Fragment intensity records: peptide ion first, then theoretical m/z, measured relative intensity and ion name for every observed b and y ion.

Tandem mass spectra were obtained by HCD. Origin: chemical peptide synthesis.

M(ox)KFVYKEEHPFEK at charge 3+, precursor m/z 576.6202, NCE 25
147.113	22	y1
276.138	22	b2
520.277	44	y4
522.274	22	b4
536.263	11	b8 2+
603.793	11	y9 2+
604.792	33	b9 2+
653.327	22	y10 2+
657.336	11	y5
726.862	100	y11 2+
786.378	11	y6
790.909	11	y12 2+
791.374	33	b12 2+
915.421	11	y7

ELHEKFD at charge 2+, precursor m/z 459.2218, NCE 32
134.045	20	y1
243.134	4	b2
281.113	18	y2
319.169	2	b5 2+
338.158	100	y5 2+
380.193	23	b3
392.703	13	b6 2+
394.701	11	y6 2+
409.208	28	y3
509.235	9	b4
538.251	24	y4
637.330	8	b5
675.310	35	y5
784.399	2	b6

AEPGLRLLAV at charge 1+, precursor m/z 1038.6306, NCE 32
468.245	2	b5
571.393	2	y5
624.346	10	b6
684.477	1	y6
737.430	2	b7
838.551	100	y8
850.515	4	b8
921.552	6	b9

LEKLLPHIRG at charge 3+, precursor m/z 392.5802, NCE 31
232.140	3	y2
241.645	7	y4 2+
243.134	7	b2
290.172	30	y5 2+
299.202	1	b5 2+
345.224	16	y3
346.714	5	y6 2+
371.229	15	b3
403.256	3	y7 2+
467.303	18	y8 2+
482.283	20	y4
484.313	9	b4
531.825	5	y9 2+
579.336	100	y5
597.397	1	b5
692.420	27	y6
805.504	23	y7